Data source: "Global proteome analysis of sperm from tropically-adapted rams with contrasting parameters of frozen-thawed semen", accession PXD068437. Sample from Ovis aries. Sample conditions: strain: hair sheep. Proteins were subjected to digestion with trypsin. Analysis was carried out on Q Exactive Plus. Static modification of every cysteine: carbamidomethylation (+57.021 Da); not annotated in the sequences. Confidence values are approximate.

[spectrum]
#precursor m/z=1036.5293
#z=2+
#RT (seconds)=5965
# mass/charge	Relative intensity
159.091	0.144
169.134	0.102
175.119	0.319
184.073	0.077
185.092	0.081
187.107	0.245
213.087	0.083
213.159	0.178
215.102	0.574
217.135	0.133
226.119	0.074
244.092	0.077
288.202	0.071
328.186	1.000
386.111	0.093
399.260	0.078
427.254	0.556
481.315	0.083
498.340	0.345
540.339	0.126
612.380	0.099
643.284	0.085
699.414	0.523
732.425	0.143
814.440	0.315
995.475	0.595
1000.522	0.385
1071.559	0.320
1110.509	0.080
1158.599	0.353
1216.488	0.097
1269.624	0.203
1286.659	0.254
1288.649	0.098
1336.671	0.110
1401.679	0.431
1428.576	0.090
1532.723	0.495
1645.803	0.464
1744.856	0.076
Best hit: DVLVLMDQSAWDSNPILR
Match confidence: very strong, 99%
Elemental formula: C91H146N24O29S
Calculated monoisotopic mass: 2071.0408 Da
Mass error: +1.6 ppm
Share of listed intensity explained: 80%
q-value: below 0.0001
Precursor neutral mass: 2071.044 Da
Fragment matches: 175.119 = y1, 288.202 = y2, 498.340 = y4, 612.380 = y5, 699.414 = y6, 814.440 = y7, 1000.522 = y8, 1071.559 = y9, 1158.599 = y10, 1286.659 = y11, 1401.679 = y12, 1532.723 = y13, 1645.803 = y14, 1744.856 = y15, 215.102 = b2, 328.186 = b3, 427.254 = b4, 540.339 = b5, 481.315 = y4-NH3, 1269.624 = y11-NH3, 187.107 = a2, 399.260 = a4, 213.159 = internal VL, 244.092 = internal DQ, 159.091 = imm. W